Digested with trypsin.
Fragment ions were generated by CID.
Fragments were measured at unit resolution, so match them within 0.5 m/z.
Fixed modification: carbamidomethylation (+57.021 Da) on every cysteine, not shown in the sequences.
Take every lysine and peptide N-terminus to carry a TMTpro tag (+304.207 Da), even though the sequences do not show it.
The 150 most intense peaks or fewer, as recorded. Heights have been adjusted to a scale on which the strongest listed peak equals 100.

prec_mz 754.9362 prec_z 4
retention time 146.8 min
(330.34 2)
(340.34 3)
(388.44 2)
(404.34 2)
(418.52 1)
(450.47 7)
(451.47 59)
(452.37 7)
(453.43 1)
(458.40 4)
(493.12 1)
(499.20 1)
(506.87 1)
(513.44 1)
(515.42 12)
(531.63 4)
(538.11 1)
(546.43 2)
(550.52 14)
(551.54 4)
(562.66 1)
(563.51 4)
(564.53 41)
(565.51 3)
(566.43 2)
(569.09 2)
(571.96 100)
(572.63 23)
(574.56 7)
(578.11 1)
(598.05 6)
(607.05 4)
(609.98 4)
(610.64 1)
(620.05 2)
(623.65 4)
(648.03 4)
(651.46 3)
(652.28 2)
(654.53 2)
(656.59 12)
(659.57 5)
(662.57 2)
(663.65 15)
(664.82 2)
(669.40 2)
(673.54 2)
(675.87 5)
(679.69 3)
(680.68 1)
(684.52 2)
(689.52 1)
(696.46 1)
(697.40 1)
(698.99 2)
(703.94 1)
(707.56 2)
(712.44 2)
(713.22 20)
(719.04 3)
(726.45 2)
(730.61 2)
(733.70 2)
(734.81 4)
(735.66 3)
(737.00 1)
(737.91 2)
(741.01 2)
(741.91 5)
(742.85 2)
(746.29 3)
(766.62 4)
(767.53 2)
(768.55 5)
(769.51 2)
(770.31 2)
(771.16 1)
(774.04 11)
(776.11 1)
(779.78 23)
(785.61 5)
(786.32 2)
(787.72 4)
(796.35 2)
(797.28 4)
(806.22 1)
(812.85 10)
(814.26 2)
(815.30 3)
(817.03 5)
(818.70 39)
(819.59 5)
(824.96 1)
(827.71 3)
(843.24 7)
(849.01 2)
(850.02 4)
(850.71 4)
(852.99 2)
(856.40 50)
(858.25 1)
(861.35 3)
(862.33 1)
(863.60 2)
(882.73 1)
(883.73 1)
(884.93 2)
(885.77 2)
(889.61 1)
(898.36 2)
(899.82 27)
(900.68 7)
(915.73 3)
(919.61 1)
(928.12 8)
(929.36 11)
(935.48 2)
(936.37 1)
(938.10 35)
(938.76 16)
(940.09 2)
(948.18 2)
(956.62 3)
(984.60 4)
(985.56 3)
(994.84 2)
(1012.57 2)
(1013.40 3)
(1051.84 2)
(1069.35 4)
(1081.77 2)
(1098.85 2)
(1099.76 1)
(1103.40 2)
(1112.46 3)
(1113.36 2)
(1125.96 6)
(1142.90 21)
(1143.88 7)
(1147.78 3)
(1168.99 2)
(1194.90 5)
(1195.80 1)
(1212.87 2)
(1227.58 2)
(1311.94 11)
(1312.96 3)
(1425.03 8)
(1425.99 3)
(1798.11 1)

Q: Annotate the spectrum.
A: 451.47 is y1, 452.37 is y1 M+1, 515.42 is b6++, 531.63 is b2, 564.53 is y2, 565.51 is y2 M+1, 571.96 is b7++, 659.57 is b3, 663.65 is y3, 664.82 is y3 M+1, 787.72 is b4, 915.73 is b5, 929.36 is y14-H2O++, 938.10 is y14++, 956.62 is b14++, 994.84 is y15++, 1142.90 is b7, 1143.88 is b7 M+1

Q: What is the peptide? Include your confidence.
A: LLQQQNLPQTGEQELESLVLK
ID confidence: 0.99
Close rivals: none found

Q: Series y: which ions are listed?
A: y1, y2, y3, y14 and y15.